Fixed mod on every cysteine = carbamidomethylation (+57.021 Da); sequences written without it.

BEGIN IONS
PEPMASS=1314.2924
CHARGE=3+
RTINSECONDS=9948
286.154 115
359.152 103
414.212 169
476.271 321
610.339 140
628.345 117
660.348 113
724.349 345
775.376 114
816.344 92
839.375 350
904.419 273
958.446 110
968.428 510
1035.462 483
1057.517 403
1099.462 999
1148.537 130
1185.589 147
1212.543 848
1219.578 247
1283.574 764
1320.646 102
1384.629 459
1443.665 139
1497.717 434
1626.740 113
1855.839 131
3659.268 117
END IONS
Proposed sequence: WVQTLSDQVQEELQSSQVTQELTALMEDTM(ox)TEVK
Chance of being right: 99%
PTMs: oxidation on M30
Formula: C166H270N42O64S2
Mass error: -1.3 ppm
Bonds covered: 18 of 33
Measured neutral mass: 3939.855 Da
Assigned peaks: {"b2": 286.154, "int TQE": 359.152, "b3": 414.212, "y4": 476.271, "b5-H2O": 610.339, "b5": 628.345, "y6": 724.349, "y7-CH4SO": 775.376, "y7": 839.375, "y8-CH4SO": 904.419, "b8": 958.446, "y8": 968.428, "y9-CH4SO": 1035.462, "b9": 1057.517, "y9": 1099.462, "y10-CH4SO": 1148.537, "b10": 1185.589, "y10": 1212.543, "y11-CH4SO": 1219.578, "y11": 1283.574, "y12": 1384.629, "b12": 1443.665, "y13": 1497.717, "y14": 1626.740, "y16": 1855.839}

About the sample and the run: The proteins had been digested by trypsin. Mass spectrometer: Q Exactive Plus.